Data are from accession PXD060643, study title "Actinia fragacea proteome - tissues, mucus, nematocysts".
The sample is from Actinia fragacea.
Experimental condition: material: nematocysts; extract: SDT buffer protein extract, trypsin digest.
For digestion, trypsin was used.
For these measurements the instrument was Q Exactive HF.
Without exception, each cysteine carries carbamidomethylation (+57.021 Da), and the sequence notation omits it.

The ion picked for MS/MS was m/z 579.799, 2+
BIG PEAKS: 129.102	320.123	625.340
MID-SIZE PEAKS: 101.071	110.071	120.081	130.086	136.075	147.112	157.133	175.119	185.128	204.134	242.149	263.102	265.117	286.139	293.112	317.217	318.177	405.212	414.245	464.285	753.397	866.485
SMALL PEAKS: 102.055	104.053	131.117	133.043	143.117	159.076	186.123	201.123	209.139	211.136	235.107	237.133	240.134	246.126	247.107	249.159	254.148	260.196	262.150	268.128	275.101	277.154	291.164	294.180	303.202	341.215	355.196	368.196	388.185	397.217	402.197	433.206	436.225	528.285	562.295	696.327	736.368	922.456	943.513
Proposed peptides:
#1 EYLQPNPAAR [confident]
Monoisotopic mass: 1157.5829 Da
Bonds covered: 6 of 9
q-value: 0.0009
Neutral mass: 1157.583 Da
Residues the ladder does not order: E1-Y2, P7-A9
Matched peaks: imm Q (101.071), a1 (102.055), imm Y (136.075), y1 (175.119), int. PAA (240.134), a2 (265.117), b2-H2O (275.101), b2 (293.112), b3-H2O (388.185), y4-NH3 (397.217), int. YLQ (405.212), y4 (414.245), y5 (528.285), y6 (625.340), y7-NH3 (736.368), y7 (753.397), y8 (866.485)